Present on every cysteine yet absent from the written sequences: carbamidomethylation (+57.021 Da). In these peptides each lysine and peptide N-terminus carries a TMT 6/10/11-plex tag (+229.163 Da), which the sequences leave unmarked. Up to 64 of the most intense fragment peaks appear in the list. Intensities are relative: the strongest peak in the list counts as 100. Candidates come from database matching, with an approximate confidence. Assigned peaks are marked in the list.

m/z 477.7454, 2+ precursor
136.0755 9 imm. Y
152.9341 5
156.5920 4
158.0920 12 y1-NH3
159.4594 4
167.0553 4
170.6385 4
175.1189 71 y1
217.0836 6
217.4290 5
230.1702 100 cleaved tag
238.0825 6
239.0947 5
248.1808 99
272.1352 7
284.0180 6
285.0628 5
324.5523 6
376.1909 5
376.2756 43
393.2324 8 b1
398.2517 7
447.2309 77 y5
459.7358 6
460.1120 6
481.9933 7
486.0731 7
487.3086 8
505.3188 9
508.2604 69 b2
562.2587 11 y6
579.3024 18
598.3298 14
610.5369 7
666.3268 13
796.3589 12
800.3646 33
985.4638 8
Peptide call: YDGAGSR, probability 70%
Measured neutral mass: 953.476 Da

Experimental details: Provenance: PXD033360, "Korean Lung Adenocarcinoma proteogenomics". organism=Homo sapiens. Recorded for this sample: material: lung tissue; clinical group: never-smoker lung adenocarcinoma without EGFR or ALK alteration; extract: tryptic peptides, high-pH reversed-phase fraction, global proteome; fraction: 21. Digestion protease: trypsin. Instrument: Q Exactive; fragmentation: HCD.